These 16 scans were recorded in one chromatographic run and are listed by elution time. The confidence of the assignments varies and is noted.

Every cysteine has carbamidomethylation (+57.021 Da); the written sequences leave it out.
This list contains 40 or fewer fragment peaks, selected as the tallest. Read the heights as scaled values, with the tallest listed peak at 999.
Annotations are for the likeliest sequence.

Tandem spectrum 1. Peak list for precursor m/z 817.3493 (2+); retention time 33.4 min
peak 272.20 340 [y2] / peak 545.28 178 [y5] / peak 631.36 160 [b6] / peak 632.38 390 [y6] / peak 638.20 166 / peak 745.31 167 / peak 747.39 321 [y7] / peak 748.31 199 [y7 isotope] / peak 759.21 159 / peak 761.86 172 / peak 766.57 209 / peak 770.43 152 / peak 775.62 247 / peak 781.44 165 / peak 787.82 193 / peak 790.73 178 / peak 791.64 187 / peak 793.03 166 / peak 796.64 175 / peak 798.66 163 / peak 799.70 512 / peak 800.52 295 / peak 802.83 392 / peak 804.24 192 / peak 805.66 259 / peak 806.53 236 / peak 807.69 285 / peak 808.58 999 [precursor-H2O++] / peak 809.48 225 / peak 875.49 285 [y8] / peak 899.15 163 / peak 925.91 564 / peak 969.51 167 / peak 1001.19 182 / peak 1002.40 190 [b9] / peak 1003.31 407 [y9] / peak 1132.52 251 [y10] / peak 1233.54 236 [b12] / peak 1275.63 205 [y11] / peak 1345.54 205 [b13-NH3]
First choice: GATEE[+14.0157]EQQDSGSEPR
Reliability: 0.80
Other possibilities: GATE[+14.0157]EEQQDSGSEPR (0.05)
The peaks do not settle the modification site.
Species: Mus musculus
Precursor neutral mass: 1632.684 Da

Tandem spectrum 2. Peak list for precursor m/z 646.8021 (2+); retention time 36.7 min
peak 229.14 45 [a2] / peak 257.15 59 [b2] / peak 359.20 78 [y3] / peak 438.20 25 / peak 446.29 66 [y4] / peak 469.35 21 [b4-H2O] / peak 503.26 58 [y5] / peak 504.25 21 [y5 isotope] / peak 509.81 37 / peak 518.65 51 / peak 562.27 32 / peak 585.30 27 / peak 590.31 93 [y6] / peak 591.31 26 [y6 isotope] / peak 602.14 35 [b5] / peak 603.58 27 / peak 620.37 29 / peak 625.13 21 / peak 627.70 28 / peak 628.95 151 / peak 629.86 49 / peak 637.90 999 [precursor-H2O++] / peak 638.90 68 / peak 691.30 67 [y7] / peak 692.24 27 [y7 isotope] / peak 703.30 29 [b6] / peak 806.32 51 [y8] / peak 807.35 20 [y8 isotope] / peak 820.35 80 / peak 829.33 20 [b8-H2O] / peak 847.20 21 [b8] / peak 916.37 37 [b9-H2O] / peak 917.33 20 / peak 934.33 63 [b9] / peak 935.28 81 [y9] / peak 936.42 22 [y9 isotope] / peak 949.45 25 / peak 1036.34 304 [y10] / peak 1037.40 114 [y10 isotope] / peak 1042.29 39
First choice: LE[+14.0157]TEDTSGSPSR
Reliability: 0.90
Precursor error: +0.4 ppm
Intensity explained: 77%
Species: Mus musculus
Precursor neutral mass: 1291.590 Da

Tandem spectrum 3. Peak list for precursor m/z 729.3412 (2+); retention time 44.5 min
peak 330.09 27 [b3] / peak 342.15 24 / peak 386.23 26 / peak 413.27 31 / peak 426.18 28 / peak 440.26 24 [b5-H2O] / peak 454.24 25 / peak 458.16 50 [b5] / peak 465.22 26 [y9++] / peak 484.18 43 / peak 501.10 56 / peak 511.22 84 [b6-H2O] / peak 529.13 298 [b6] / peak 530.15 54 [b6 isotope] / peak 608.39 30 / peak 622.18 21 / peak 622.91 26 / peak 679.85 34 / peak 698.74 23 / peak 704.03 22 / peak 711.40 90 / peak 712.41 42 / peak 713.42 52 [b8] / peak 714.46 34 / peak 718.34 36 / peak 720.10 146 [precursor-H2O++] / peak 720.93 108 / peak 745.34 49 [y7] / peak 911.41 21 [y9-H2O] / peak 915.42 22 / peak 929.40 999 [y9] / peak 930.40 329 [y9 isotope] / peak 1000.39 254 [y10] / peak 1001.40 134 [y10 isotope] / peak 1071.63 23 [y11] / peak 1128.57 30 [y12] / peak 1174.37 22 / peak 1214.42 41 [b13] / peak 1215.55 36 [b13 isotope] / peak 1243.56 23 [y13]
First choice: AE[+14.0157]DGAAPSPSSETPK
Reliability: 0.85
Precursor error: -0.2 ppm
Intensity explained: 78%
Species: Mus musculus
Precursor neutral mass: 1456.668 Da

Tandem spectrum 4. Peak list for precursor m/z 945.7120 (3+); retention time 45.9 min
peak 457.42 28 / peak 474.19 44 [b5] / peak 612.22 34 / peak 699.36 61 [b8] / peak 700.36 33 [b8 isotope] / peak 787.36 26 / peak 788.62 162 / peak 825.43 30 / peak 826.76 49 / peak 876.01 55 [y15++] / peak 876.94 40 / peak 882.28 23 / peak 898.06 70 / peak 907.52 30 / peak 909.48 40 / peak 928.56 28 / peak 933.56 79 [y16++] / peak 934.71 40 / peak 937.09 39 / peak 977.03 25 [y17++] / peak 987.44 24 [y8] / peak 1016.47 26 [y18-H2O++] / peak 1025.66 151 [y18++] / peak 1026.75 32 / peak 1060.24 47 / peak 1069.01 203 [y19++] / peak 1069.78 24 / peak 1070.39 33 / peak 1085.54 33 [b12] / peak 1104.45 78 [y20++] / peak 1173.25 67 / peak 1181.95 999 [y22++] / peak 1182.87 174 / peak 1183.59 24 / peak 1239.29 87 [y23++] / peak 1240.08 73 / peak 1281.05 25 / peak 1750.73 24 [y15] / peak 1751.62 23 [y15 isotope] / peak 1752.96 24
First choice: GSLTDPGASPSN[+0.9840]GCQDSTDTESNHEDR
Reliability: 0.85
Precursor error: -1.0 ppm
Intensity explained: 63%
Species: Mus musculus
Precursor neutral mass: 2834.114 Da

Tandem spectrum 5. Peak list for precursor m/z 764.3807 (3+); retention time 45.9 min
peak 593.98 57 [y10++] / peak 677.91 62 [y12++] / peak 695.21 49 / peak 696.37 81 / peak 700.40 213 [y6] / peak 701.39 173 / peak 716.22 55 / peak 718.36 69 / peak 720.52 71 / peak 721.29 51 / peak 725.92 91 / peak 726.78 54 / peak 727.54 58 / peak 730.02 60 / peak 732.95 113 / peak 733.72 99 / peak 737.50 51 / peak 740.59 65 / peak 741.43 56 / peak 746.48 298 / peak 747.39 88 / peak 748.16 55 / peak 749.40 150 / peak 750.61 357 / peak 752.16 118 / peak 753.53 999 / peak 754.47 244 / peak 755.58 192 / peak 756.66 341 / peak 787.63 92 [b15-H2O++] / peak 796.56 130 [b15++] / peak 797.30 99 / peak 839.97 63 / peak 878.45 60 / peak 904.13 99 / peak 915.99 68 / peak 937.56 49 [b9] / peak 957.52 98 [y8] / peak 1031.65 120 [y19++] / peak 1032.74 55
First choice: TKPQQPAGEPATQEQPTPE[+14.0157]SR
Reliability: 0.35
Precursor neutral mass: 2290.120 Da

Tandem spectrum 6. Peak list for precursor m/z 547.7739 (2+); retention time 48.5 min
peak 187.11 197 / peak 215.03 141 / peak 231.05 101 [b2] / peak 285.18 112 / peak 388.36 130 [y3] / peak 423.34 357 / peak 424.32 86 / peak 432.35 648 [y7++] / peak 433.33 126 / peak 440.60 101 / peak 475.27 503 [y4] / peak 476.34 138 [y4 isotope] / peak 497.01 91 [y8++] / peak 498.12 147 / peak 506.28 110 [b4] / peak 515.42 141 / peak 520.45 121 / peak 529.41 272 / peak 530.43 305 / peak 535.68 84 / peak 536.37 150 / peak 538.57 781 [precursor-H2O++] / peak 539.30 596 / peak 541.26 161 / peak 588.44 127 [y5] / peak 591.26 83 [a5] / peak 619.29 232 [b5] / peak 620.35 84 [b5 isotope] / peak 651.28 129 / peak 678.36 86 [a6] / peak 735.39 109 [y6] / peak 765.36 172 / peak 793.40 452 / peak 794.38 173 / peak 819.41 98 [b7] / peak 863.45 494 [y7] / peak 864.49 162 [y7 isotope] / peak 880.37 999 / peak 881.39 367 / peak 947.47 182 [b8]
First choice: TEQM[+15.9949]ISIQK with an M+1 precursor
Reliability: 0.75
Other possibilities: TEQ[+0.9840]M[+15.9949]ISIQK (0.10)
Species: Mus musculus
Precursor neutral mass: 1093.533 Da (M+1 peak)

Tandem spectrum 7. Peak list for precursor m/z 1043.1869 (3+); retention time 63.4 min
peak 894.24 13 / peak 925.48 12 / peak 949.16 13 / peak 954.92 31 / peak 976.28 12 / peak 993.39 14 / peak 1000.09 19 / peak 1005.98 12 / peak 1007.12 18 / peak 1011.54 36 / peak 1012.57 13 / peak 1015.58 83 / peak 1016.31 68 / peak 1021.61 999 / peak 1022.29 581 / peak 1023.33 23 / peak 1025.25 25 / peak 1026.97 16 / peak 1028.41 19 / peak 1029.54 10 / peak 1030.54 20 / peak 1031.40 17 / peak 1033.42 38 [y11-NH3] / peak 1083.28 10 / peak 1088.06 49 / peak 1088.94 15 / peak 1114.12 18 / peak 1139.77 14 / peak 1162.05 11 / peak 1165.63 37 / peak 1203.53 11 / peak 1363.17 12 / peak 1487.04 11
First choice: LSPSPSSRITISRATSSSSSSSGVGM[+15.9949]SVGQGR with an M+1 precursor
Reliability: 0.40
Precursor neutral mass: 3126.539 Da (M+1 peak)

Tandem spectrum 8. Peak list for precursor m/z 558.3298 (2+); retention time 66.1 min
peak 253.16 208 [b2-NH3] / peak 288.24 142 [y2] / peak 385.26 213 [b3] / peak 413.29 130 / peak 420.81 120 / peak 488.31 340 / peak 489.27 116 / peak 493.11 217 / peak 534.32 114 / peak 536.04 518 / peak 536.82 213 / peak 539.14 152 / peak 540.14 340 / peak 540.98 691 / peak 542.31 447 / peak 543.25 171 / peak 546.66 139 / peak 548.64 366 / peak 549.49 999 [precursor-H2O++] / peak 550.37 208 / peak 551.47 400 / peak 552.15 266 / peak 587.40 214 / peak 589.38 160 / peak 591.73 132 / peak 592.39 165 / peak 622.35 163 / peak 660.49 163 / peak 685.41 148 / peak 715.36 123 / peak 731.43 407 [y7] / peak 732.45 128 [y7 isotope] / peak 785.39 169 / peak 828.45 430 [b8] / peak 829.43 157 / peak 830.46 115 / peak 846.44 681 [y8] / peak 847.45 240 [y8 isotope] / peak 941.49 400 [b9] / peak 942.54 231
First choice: RLN[+0.9840]SLVGSLR
Reliability: 0.55
Precursor neutral mass: 1114.645 Da

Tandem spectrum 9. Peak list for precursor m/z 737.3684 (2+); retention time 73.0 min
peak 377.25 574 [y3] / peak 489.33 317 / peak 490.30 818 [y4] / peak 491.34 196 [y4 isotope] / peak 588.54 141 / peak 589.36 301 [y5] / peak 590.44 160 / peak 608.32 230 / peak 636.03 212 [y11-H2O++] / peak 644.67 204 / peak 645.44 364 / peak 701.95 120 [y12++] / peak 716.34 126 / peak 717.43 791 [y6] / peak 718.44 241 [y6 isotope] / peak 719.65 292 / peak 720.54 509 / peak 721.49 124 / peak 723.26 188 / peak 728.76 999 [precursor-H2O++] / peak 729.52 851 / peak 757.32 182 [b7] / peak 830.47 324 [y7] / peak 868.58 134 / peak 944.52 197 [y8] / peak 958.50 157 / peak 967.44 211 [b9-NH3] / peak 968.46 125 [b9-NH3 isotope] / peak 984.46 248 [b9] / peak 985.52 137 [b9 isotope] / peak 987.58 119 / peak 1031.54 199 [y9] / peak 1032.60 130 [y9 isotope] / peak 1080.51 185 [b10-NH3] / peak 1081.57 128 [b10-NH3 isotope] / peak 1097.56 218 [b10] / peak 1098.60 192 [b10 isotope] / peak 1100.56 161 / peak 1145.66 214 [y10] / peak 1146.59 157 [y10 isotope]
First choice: ANE[+14.0157]NSNIQVLSDR
Reliability: 0.85
Precursor error: +0.2 ppm
Intensity explained: 64%
Species: Mus musculus
Precursor neutral mass: 1472.722 Da

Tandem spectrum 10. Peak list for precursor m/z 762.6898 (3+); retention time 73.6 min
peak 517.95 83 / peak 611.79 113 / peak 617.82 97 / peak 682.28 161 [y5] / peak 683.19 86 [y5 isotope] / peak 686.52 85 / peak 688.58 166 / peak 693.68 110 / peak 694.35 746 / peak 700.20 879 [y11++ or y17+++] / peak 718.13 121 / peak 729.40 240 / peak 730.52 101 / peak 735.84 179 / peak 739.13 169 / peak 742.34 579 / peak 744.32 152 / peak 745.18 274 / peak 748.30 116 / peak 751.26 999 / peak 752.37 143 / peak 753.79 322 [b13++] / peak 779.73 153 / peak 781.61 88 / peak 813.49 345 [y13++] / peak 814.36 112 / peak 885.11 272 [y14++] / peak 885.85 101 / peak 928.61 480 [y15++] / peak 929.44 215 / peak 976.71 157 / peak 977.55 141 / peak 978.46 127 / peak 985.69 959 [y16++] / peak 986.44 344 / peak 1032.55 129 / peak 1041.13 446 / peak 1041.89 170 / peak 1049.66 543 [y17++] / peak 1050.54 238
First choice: TSQNSE[+14.0157]LNNM[+15.9949]QDLVEDYKK
Reliability: 0.35
Precursor neutral mass: 2285.048 Da

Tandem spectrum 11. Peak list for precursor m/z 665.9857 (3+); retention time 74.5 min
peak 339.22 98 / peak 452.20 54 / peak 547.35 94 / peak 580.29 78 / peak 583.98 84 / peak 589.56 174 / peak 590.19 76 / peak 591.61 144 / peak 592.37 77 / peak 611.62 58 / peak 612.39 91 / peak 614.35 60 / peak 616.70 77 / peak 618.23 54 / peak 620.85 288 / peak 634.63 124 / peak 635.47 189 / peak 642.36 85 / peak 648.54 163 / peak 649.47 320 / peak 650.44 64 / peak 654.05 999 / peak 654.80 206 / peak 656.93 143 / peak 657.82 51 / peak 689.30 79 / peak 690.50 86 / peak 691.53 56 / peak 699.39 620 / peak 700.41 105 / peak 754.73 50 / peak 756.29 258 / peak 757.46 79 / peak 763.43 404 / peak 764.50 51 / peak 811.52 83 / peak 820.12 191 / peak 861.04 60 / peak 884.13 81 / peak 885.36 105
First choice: no reliable match
Precursor neutral mass: 1994.935 Da

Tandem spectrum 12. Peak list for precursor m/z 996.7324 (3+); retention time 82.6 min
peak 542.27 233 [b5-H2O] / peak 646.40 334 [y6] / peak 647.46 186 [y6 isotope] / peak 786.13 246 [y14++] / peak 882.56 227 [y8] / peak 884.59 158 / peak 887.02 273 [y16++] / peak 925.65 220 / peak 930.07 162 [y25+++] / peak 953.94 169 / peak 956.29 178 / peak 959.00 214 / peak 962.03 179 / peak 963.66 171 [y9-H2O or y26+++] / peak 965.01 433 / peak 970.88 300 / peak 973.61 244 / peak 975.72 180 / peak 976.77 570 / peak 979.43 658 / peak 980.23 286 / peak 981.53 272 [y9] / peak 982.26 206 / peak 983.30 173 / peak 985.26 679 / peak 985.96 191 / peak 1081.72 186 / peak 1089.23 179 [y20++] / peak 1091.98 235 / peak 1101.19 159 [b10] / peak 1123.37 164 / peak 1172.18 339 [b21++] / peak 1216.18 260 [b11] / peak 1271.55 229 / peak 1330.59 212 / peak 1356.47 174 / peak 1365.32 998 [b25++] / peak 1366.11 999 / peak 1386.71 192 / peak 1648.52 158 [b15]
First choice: VTETEDDSDSDSDDDEDDVHVTIGDIK + a sodium ion in place of a proton (+21.982 Da) (site open)
Reliability: 0.40
Precursor neutral mass: 2987.175 Da

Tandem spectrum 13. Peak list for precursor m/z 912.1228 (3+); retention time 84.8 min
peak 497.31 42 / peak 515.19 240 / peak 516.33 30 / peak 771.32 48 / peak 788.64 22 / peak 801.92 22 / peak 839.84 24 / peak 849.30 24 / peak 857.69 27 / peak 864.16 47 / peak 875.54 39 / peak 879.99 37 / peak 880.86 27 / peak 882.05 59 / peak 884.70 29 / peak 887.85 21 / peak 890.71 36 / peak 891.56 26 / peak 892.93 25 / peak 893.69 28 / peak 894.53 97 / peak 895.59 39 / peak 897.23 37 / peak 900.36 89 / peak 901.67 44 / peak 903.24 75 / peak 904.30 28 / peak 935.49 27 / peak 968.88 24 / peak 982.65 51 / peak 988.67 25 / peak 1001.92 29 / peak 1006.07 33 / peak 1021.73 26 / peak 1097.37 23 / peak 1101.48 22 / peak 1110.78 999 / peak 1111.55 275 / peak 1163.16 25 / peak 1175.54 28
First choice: no reliable match
Precursor neutral mass: 2733.347 Da

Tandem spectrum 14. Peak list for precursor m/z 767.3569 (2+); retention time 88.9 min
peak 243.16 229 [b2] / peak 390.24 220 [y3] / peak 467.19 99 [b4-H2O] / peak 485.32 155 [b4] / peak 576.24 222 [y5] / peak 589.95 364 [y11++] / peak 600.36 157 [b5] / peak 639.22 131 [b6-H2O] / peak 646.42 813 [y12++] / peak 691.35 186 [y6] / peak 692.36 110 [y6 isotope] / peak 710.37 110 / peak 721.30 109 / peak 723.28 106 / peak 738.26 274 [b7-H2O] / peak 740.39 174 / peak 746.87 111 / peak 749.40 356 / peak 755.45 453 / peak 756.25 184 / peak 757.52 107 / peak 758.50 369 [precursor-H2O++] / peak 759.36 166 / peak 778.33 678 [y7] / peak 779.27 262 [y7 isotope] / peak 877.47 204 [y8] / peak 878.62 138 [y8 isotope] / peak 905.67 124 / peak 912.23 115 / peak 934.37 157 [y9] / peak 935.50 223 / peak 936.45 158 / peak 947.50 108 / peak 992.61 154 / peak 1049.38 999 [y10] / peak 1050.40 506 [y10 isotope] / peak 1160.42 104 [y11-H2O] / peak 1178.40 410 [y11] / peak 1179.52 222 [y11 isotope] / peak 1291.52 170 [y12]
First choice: ELLEN[+0.9840]GVSDGEWGK
Reliability: 0.99
Precursor error: -0.1 ppm
Intensity explained: 72%
Species: Mus musculus
Precursor neutral mass: 1532.699 Da

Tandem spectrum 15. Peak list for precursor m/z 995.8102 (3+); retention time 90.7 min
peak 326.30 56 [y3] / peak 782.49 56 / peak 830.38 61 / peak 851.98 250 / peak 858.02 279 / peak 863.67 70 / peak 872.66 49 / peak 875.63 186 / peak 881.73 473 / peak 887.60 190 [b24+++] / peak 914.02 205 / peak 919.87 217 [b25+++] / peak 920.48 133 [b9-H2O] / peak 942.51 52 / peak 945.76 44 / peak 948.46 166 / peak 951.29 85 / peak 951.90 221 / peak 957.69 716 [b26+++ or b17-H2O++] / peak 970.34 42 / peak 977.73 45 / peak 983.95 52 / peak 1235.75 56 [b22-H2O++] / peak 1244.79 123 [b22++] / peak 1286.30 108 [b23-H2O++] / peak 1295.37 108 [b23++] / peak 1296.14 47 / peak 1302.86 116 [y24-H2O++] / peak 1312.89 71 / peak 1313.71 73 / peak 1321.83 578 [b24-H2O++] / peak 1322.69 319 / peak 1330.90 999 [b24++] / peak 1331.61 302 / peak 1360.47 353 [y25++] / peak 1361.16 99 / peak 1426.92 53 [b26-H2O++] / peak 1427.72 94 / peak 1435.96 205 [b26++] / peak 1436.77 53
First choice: EHPSTAN[+0.9840]TVDRTNHQLENLEAETAPLP
Reliability: 0.15
Other possibilities: EHPSTANTVDRTNHQLEN[+0.9840]LEAETAPLP (0.15); EHPSTANTVDRTN[+0.9840]HQLENLEAETAPLP (0.15); EHPSTANTVDRTNHQ[+0.9840]LENLEAETAPLP (0.05)
The peaks do not settle the modification site.
Precursor neutral mass: 2984.409 Da

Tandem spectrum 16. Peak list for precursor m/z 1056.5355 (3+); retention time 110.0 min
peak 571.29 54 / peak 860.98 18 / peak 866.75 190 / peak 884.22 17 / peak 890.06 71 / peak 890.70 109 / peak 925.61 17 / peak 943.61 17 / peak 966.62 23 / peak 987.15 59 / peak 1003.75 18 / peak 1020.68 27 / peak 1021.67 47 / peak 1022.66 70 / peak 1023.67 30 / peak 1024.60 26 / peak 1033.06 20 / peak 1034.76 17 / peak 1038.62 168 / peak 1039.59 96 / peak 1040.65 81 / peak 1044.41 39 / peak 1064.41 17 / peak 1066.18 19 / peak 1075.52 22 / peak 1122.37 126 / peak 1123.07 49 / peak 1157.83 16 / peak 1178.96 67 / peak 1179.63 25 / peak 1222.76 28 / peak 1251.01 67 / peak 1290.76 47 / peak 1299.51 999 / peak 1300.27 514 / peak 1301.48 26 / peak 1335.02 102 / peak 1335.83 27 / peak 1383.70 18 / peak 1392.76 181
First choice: unassigned
Precursor neutral mass: 3166.585 Da

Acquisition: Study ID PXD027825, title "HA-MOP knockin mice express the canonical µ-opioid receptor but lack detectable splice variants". Organism(s): Mus musculus. The digestion used trypsin. Fragmentation: CID; instrument: LTQ Orbitrap Velos. Fragment masses are of low resolution, good to about 0.5 m/z.